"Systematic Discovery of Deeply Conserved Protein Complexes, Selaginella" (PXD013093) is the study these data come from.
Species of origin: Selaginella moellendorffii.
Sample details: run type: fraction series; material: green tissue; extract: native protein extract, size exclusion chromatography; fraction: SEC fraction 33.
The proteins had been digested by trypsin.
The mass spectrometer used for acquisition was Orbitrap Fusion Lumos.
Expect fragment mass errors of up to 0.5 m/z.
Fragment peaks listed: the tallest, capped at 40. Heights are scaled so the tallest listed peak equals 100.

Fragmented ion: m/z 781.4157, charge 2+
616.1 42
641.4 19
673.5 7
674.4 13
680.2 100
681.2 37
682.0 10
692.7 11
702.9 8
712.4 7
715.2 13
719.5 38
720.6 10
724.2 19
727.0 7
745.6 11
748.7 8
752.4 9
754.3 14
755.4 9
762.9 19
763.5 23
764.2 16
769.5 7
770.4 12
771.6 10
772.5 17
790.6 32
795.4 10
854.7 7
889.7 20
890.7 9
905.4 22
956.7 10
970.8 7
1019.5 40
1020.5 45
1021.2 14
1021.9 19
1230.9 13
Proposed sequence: ISMPIMVAPTAFQR
ID confidence: high
Could also be: -
Bond coverage: 5 of 13
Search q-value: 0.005
Protein match: (S)-2-hydroxy-acid oxidase (SELMODRAFT_266585, D8QNN2)
Marked peaks: y6 = 719.5, y7 +A = 790.6, y8 +V = 889.7, y9 +M = 1020.5, y11 +PI = 1230.9, y11^2+ = 616.1, b6 = 673.5, y6 isotope = 720.6, y8 isotope = 890.7